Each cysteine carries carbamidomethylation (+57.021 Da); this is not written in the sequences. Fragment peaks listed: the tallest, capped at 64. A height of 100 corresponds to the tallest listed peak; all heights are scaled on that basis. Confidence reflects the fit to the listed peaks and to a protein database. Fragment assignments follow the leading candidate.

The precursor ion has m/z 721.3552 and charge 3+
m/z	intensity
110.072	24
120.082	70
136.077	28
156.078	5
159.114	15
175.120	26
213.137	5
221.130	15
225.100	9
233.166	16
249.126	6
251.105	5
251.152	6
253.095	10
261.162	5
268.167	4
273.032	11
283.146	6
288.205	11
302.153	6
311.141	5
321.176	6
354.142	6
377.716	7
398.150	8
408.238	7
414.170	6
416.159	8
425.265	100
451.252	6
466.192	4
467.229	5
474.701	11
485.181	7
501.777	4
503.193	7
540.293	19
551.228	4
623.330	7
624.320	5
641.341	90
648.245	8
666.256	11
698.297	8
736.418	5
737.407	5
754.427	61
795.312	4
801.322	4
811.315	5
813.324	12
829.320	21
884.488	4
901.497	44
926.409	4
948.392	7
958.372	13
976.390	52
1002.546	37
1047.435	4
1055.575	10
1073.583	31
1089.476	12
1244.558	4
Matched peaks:
175.12 y1
288.21 y2
425.27 y3
213.14 y3 2+
540.29 y4
641.34 y5
321.18 y5 2+
754.43 y6
377.72 y6 2+
901.50 y7
451.25 y7 2+
1002.55 y8
501.78 y8 2+
1073.58 y9
416.16 b3
503.19 b4
666.26 b5
829.32 b6
976.39 b7
1089.48 b8
408.24 y3-NH3
623.33 y5-H2O
624.32 y5-NH3
736.42 y6-H2O
1055.58 y9-H2O
398.15 b3-H2O
485.18 b4-H2O
648.25 b5-H2O
811.32 b6-H2O
958.37 b7-H2O
251.11 a2
801.32 a6
948.39 a7
221.13 int TF-CO
225.10 int HS
233.17 int FI-CO
249.13 int TF
251.15 int HI
253.10 int DH
261.16 int FI
283.15 int YF-CO
311.14 int YF
354.14 int TDH
414.17 int SYY
467.23 int ITDH
551.23 int HSYY
110.07 imm. H
120.08 imm. F
136.08 imm. Y
Top hit: YDHSYYFIATFITDHIR [secure, 99%]
Mods: none
Calculated mass: 2161.0269 Da
Precursor error: +7.8 ppm
Explained intensity: 89%
Protein match: S-formylglutathione hydrolase (ESD, P10768)
Observed mass: 2161.044 Da

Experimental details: Sample from Homo sapiens. Fragment ions were generated by HCD.